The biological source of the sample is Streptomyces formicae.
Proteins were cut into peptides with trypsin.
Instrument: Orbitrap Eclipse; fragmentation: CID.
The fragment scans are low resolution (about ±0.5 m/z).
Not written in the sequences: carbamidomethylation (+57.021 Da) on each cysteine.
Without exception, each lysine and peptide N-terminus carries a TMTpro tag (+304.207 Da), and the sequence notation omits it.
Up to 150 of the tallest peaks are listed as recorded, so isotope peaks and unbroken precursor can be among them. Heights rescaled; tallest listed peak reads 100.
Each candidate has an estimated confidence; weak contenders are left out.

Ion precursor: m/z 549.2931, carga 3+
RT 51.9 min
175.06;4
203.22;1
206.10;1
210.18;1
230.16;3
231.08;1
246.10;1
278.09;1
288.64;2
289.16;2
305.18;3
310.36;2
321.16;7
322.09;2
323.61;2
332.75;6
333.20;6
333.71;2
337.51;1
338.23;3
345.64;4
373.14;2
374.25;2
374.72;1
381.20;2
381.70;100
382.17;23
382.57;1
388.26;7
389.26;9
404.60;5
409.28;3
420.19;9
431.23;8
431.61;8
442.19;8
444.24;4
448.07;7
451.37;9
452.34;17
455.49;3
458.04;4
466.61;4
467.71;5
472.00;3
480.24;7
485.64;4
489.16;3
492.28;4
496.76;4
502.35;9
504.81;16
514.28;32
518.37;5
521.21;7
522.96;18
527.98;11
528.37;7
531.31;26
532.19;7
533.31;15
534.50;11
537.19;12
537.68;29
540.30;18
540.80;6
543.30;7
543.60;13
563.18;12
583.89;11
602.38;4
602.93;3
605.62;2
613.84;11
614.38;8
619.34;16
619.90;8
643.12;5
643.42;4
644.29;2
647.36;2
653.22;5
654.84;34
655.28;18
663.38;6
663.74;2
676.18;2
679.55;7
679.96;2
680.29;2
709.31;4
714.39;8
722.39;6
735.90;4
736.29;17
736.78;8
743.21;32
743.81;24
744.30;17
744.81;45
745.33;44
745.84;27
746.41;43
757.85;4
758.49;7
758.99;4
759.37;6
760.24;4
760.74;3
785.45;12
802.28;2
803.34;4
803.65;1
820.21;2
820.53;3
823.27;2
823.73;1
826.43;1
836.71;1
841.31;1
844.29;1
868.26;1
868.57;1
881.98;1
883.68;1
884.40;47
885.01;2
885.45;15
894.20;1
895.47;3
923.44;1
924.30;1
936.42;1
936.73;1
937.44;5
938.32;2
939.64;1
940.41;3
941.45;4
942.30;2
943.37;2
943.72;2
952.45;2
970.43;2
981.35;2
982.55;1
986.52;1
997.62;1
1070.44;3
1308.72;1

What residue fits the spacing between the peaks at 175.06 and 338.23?
Measured gap 163.17 versus residue mass 163.06: a match to tyrosine (Y).

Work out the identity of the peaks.
175.06: y1; 338.23: y2; 409.28: y3; 480.24: y4; 643.42: y5; 714.39: y6; 785.45: y7; 884.40: y8; 1070.44: y10; 613.84: y11++; 420.19: b1; 647.36: b3; 381.70: b4++; 502.35: b7++; 583.89: b8++; 654.84: b10++; 736.29: b11++; 745.33: b4-NH3; 619.34: b9++ or a3; 543.60: p-H2O+++

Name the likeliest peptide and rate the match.
* DRADVAAYAAYR | 0.99